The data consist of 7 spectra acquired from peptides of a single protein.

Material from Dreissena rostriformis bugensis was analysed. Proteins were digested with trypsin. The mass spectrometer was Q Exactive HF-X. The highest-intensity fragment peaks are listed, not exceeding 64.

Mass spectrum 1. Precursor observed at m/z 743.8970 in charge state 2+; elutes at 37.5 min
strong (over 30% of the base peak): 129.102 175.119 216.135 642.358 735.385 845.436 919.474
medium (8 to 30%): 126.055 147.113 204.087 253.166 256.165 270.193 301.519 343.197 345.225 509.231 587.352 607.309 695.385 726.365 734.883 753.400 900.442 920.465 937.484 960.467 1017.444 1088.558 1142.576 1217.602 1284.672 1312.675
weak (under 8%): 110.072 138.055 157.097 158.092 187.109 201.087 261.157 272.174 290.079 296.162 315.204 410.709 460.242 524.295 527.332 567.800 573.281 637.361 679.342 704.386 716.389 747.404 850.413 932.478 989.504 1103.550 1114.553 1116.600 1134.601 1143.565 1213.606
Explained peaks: 175.119 y1 +R, 345.225 y3 +AV, 587.352 y5 +IE, 716.389 y6 +E, 845.436 y7 +E, 960.467 y8 +D, 1088.558 y9 +K, 1217.602 y10 +E, 270.193 b2 +LR, 527.332 b4 +EK, 642.358 b5 +D, 900.442 b7 +EE, 1142.576 b9 +IE, 1213.606 b10 +A, 607.309 b10++, 1312.675 b11 +V, 158.092 y1-NH3, 253.166 b2-NH3, 735.385 precursor-NH3++, 201.087 internal-EA
Proposed peptide: LREKDEEIEAVR
Reliability: 99%

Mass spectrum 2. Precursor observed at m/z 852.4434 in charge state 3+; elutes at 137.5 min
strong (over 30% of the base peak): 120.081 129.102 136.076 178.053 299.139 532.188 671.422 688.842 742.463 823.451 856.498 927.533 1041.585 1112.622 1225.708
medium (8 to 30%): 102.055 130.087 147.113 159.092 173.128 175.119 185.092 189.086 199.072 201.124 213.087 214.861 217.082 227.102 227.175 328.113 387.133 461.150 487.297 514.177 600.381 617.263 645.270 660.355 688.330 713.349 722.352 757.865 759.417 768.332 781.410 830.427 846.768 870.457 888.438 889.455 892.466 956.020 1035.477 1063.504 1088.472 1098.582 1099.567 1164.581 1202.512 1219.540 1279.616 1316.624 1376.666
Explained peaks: 175.119 y1 +R, 487.297 y4 +QAL, 600.381 y5 +L, 671.422 y6 +A, 742.463 y7 +A, 856.498 y8 +N, 927.533 y9 +A, 1041.585 y10 +N, 1112.622 y11 +A, 1225.708 y12 +L, 956.020 y18++, 217.082 b2 +DT, 461.150 b4 +ED, 532.188 b5 +A, 645.270 b6 +L, 1088.472 b10, 1202.512 b11 +N, 722.352 b13++ +KL, 757.865 b14++ +A, 199.072 b2-H2O, 328.113 b3-H2O, 514.177 b5-H2O, 713.349 b13-H2O++, 189.086 a2, 846.768 precursor-NH3+++, 102.055 imm(E)
Proposed peptide: DTEDALKDAENKLANANAALQALR
Reliability: 99%

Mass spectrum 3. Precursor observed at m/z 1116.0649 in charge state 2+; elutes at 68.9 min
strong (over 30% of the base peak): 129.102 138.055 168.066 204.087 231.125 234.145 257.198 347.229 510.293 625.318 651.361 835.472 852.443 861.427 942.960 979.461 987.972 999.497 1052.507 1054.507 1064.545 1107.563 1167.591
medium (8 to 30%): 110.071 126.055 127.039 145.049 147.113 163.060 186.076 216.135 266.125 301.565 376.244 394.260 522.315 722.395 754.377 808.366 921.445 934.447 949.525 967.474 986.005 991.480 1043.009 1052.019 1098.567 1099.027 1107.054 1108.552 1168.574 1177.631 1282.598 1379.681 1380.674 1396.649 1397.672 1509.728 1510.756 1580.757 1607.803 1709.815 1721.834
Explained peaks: 147.113 y1 +K, 234.145 y2 +S, 347.229 y3 +L, 510.293 y4 +Y, 625.318 y5 +D, 852.443 y7 +QV, 967.474 y8 +D, 1054.507 y9 +S, 1167.591 y10 +L, 1282.598 y11 +D, 1396.649 y12 +N, 1509.728 y13 +L, 1580.757 y14 +A, 1709.815 y15 +E, 987.972 y17++ +HQ, 1052.019 y18++ +K, 257.198 b2 +KK, 394.260 b3 +H, 522.315 b4 +Q, 651.361 b5 +E, 722.395 b6 +A, 835.472 b7 +L, 949.525 b8 +N, 1064.545 b9 +D, 1177.631 b10 +L, 1379.681 b12 +SD, 754.377 b13++ +Q, 1721.834 b15 +VD, 861.427 b15++, 942.960 b16++ +Y, 999.497 b17++ +L, 1043.009 b18++ +S, 129.102 y1-H2O, 216.135 y2-H2O, 979.461 y17-NH3++, 376.244 b3-H2O, 934.447 b16-NH3++, 1107.054 precursor-H2O++, 1107.563 precursor-NH3++, 266.125 internal-HQ, 110.071 imm(H), 1380.674 b12 isotope
Proposed peptide: KKHQEALNDLSDQVDYLSK
Reliability: 99%

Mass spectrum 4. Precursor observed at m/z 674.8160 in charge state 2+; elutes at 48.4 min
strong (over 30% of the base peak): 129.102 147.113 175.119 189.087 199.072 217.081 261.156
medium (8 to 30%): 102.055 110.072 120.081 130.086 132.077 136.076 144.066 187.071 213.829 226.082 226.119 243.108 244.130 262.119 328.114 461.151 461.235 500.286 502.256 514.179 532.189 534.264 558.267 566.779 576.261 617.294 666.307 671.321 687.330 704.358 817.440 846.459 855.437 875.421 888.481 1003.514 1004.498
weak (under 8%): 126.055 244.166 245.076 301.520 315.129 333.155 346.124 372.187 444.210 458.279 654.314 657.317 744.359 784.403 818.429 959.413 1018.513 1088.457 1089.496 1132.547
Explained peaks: 147.113 y1 +K, 261.156 y2 +N, 461.235 y4 +AE, 576.261 y5 +D, 704.358 y6 +K, 817.440 y7 +L, 888.481 y8 +A, 1003.514 y9 +D, 502.256 y9++, 1132.547 y10 +E, 566.779 y10++, 617.294 y11++ +T, 217.081 b2 +DT, 346.124 b3 +E, 461.151 b4 +D, 532.189 b5 +A, 129.102 y1-H2O, 130.086 y1-NH3, 244.130 y2-NH3, 372.187 y3-H2O, 444.210 y4-NH3, 687.330 y6-NH3, 558.267 y10-NH3++, 199.072 b2-H2O, 328.114 b3-H2O, 514.179 b5-H2O, 189.087 a2, 666.307 precursor-NH3++, 187.071 internal-DA, 245.076 internal-ED, 315.129 internal-AEN, 102.055 imm(E)
Proposed peptide: DTEDALKDAENK
Reliability: 99%

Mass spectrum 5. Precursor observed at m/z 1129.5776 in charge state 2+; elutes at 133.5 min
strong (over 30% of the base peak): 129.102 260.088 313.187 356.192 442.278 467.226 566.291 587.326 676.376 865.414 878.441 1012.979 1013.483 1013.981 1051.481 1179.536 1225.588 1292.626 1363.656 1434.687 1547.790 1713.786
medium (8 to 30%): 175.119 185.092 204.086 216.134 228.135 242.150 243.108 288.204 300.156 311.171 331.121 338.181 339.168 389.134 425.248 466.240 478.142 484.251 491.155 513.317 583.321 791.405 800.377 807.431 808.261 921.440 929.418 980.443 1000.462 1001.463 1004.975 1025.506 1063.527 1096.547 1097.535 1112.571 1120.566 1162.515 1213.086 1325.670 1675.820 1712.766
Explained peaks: 175.119 y1 +R, 587.326 y5, 865.414 y7 +YD, 980.443 y8 +D, 1051.481 y9 +A, 1179.536 y10 +Q, 1292.626 y11 +L, 1363.656 y12 +A, 1434.687 y13 +A, 1547.790 y14 +L, 243.108 b2 +QN, 356.192 b3 +L, 484.251 b4 +Q, 583.321 b5 +V, 1162.515 y10-NH3, 338.181 b3-H2O, 339.168 b3-NH3, 466.240 b4-H2O, 467.226 b4-NH3, 566.291 b5-NH3, 807.431 b7-NH3, 1120.566 precursor-H2O++, 313.187 internal-QLA
Proposed peptide: QNLQVQLAALQADYDNLNAR
Reliability: 99%

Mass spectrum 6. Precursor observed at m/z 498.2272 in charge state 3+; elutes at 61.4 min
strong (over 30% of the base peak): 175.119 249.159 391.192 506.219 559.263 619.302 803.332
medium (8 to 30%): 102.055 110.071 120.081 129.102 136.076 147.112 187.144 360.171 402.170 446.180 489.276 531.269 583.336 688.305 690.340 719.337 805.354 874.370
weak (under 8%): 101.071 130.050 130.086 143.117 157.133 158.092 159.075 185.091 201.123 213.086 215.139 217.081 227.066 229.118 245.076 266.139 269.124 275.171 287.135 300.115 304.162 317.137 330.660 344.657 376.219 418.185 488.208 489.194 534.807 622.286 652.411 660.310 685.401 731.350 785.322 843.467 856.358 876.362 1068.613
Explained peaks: 175.119 y1 +R, 304.162 y2 +E, 391.192 y3 +S, 506.219 y4 +D, 619.302 y5 +L, 690.340 y6 +A, 317.137 b2 +C[Carbamidomethyl]R, 446.180 b3 +E, 559.263 b4 +L, 688.305 b5 +E, 344.657 b5++, 803.332 b6 +D, 402.170 b6++, 874.370 b7 +A, 158.092 y1-NH3, 287.135 y2-NH3, 488.208 y4-H2O, 489.194 y4-NH3, 300.115 b2-NH3, 785.322 b6-H2O, 856.358 b7-H2O, 418.185 a3, 531.269 a4, 660.310 a5, 201.123 internal-LD-CO, 217.081 internal-SE, 227.066 internal-ED-H2O, 229.118 internal-LD, 245.076 internal-ED, 102.055 imm(E)
Proposed peptide: C[Carbamidomethyl]RELEDALDSER
Reliability: 99%
Further peaks fit a co-eluting peptide: YIPDMTAGK (2+, m/z 498.25): 147.112 y1, 275.171 y3, 376.219 y4, 622.286 y6, 719.337 y7

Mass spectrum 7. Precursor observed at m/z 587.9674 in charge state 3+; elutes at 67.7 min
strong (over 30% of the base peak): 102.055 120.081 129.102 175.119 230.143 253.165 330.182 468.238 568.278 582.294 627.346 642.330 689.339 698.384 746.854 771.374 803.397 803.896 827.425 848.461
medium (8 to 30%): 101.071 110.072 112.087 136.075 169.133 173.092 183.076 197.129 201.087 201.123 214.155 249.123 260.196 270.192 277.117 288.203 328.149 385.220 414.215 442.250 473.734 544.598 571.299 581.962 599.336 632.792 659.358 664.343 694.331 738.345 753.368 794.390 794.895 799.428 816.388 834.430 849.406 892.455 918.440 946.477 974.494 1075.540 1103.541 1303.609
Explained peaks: 175.119 y1 +R, 230.143 y3++ +QR, 659.358 y5 +AE, 330.182 y5++, 468.238 y7++ +FE, 568.278 y9++ +AE, 689.339 y11++ +LE, 746.854 y12++ +D, 270.192 b2 +IR, 385.220 b3 +D, 627.346 b5 +LE, 698.384 b6 +A, 827.425 b7 +E, 414.215 b7++, 974.494 b8 +F, 1103.541 b9 +E, 1303.609 b11 +AE, 794.390 b13++ +QR, 442.250 y3-NH3, 571.299 y4-NH3, 642.330 y5-NH3, 771.374 y6-NH3, 918.440 y7-NH3, 738.345 y12-NH3++, 816.388 y13-NH3++, 253.165 b2-NH3, 799.428 a7, 1075.540 a9, 581.962 precursor-H2O+++, 582.294 precursor-NH3+++, 173.092 internal-EA-CO, 183.076 internal-EA-H2O, 201.087 internal-EA, 249.123 internal-EF-CO, 277.117 internal-EF, 101.071 imm(Q), 102.055 imm(E), 112.087 imm(R-NH3), 120.081 imm(F), 794.895 b13++ isotope
Proposed peptide: IRDLEAEFEAEQRR
Reliability: 99%

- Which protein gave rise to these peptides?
  Paramyosin (DPMN_112278, A0A9D4QQI0, Dreissena polymorpha).

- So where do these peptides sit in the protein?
  CRELEDALDSER (37-48), KKHQEALNDLSDQVDYLSK (116-134), QNLQVQLAALQADYDNLNAR (249-268), DTEDALKDAENK (468-479), DTEDALKDAENKLANANAALQALR (468-491), LREKDEEIEAVR (498-509), IRDLEAEFEAEQRR (742-755).

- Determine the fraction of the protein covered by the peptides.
  Residue count: 101 covered of 868 total (12%).